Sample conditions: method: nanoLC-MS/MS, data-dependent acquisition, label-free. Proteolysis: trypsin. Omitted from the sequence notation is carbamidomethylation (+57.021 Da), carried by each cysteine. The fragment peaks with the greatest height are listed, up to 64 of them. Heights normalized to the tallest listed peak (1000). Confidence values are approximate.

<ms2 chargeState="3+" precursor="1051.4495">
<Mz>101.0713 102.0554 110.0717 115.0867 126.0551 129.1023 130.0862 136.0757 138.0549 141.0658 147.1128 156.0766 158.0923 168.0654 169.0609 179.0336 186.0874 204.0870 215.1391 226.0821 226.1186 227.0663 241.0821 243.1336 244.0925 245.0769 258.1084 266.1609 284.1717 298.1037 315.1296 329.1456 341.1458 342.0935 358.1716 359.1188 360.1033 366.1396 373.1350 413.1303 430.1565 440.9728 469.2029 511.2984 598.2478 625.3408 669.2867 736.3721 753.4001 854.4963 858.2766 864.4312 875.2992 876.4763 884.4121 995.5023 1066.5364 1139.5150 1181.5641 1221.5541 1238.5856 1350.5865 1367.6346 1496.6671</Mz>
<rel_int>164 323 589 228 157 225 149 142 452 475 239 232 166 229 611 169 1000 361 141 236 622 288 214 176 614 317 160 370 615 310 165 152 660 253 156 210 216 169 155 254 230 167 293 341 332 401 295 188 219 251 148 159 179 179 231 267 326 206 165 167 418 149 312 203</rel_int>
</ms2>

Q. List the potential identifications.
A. ANEDDENSPQDQEALEEGDANQQNGGIHK
ID confidence: near certain

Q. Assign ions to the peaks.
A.
ion	m/z
immonium Q	101.0713
immonium E	102.0554
immonium H	110.0717
y1-18	129.1023
y1-17	130.0862
y1	147.1128
a2	158.0923
b2-17	169.0609
b2	186.0874
internal-LE-28	215.1391
internal-NE-18	226.0821
internal-PQ	226.1186
internal-ED-18	227.0663
internal-LE	243.1336
internal-NE	244.0925
internal-ED	245.0769
internal-QE	258.1084
y2-18	266.1609
y2	284.1717
b3-17	298.1037
b3	315.1296
internal-QEA	329.1456
internal-PQD	341.1458
internal-EDD-18	342.0935
internal-NED	359.1188
internal-EDD	360.1033
internal-DQE	373.1350
b4-17	413.1303
b4	430.1565
internal-PQDQ	469.2029
y5	511.2984
internal-PQDQE	598.2478
y6	625.3408
internal-PQDQEA	669.2867
y7-17	736.3721
y7	753.4001
b8-17	858.2766
y8-17	864.4312
b8	875.2992
y9	995.5023
y10	1066.5364
y21(2+)	1139.5150
y11	1181.5641
y12-17	1221.5541
y12	1238.5856
y13	1367.6346
y14	1496.6671

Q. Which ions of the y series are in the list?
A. y1, y2, y5, y6, y7, y9, y10, y11, y12, y13, y14 and y21.

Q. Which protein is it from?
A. Lipoprotein(a) like 2, pseudogene (Lpal2, D3ZVB6), residues 24 to 52.